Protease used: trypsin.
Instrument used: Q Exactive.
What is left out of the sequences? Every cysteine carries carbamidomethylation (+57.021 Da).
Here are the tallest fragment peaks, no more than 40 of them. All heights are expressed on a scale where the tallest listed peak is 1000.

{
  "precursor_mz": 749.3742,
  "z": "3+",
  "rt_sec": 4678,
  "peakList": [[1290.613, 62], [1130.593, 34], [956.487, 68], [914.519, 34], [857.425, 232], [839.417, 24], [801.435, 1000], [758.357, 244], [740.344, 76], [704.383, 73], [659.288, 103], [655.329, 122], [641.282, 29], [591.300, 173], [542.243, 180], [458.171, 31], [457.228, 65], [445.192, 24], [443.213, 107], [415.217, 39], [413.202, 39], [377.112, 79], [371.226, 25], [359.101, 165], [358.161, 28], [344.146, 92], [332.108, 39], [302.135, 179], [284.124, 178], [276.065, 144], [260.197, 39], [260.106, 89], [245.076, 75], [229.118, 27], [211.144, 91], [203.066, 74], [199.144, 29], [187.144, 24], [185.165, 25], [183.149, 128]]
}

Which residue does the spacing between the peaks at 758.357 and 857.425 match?
Between the peaks lies a gap of 99.068, matching valine (V), for which the residue mass is 99.068.

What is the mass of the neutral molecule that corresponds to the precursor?
The expression (m/z − 1.00728) × 3 evaluates to 2245.101 Da.

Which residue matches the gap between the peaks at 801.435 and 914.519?
Subtraction gives 113.084, which matches the residue mass of leucine or isoleucine (L/I) (113.084).

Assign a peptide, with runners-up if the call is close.
N[+0.9840]SVIDEVVVCDTIPLSDEIK
Posterior probability: 99%
Runners-up: none

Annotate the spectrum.
183.15 IP-CO internal; 199.14 VV internal; 203.07 b(2)+; 211.14 IP internal; 229.12 ID internal; 245.08 DE internal; 260.11 VC internal; 260.20 y(2)+; 276.07 CD internal; 284.12 b(3)-H2O+; 302.14 b(3)+; 332.11 SDE internal; 344.15 DEV internal; 358.16 IDE internal; 359.10 CDT-H2O internal; 371.23 y(3)-H2O+; 377.11 CDT internal; 413.20 PLSD internal; 415.22 b(4)+; 443.21 DEVV internal; 445.19 LSDE internal; 457.23 VIDE internal; 542.24 PLSDE internal; 591.30 y(5)+; 641.28 b(6)-H2O+; 655.33 PLSDEI internal; 659.29 b(6)+; 704.38 y(6)+; 740.34 b(7)-H2O+; 758.36 b(7)+; 801.44 y(7)+; 839.42 b(8)-H2O+; 857.43 b(8)+; 914.52 y(8)+; 956.49 b(9)+; 1130.59 y(10)+; 1290.61 y(11)+

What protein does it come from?
Ribose-phosphate pyrophosphokinase (prs, P0A719), residues 263 to 282.

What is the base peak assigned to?
m/z: 801.435 | Ion: y(7)+ | Description: the last 7 residues (PLSDEIK), charge 1+

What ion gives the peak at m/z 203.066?
The peak at m/z 203.066 is b(2)+: the first 2 residues (NS), charge 1+.